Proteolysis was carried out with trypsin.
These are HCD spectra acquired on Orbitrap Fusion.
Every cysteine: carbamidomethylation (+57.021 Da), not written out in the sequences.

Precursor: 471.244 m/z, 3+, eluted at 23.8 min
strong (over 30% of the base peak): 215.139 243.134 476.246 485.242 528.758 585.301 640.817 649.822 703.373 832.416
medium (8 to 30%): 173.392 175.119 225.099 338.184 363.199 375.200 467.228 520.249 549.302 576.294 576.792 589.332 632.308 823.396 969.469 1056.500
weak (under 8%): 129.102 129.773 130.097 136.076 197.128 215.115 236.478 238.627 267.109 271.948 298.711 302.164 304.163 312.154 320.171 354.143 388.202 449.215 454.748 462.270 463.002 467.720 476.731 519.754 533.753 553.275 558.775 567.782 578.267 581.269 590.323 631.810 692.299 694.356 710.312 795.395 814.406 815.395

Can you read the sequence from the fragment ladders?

The precursor appears at m/z 471.244 with charge 3+; its neutral mass is 1410.710 Da.

Reading from the C-terminal end, the y series starts at water plus a proton (19.018):
y1 175.119: +156.101 = R
y2 304.163: +129.044 = E
y3 375.200: +71.037 = A
y4 476.246: +101.046 = T
y5 589.332: +113.086 = L/I
y6 703.373: +114.041 = N
y7 832.416: +129.043 = a gap consistent with E
y8 969.469: +137.053 = H
y9 1056.500: +87.031 = S
How far from the last y ion to MH+? 355.22 = an unread stretch

b series, read from the N-terminus, starting from a proton (1.007):
b2 243.134: +242.127 = perhaps E + L/I, or K + N (order unknown)
b? 823.396: +580.262 = an unread stretch

The complement of y 1056.500 lies 113.09 from b 243.134: L/I

These singly charged ions give only part of the sequence: [gap 242.127]LSH[gap 129.043]NLTAER. Any L could be I.

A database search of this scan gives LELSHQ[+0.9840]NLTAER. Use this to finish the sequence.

- LE: calculated 242.127, observed 242.127
- Q[+0.9840]: calculated 129.043, observed 129.043
Total: 1410.710 Da calculated, 1410.710 Da from the precursor.

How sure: 98%
Fragment matches: y1 at 175.119 | a2 at 215.139 | internal SH at 225.099 | y4++ at 238.627 | b2 at 243.134 | internal HQ[+0.9840] at 267.109 | y2 at 304.163 | internal LSH-H2O at 320.171 | internal LSH at 338.184 | internal SHQ[+0.9840] at 354.143 | y3 at 375.200 | internal ELSH at 467.228 | y4 at 476.246 | y8-NH3++ at 476.731 | y8++ at 485.242 | y9-H2O++ at 519.754 | y9-NH3++ at 520.249 | y9++ at 528.758 | y10-H2O++ at 576.294 | y10-NH3++ at 576.792 | y10++ at 585.301 | y5 at 589.332 | y11-H2O++ at 640.817 | y11++ at 649.822 | y6 at 703.373 | a7 at 795.395 | y7-H2O at 814.406 | y7-NH3 at 815.395 | b7 at 823.396 | y7 at 832.416 | y8 at 969.469 | y9 at 1056.500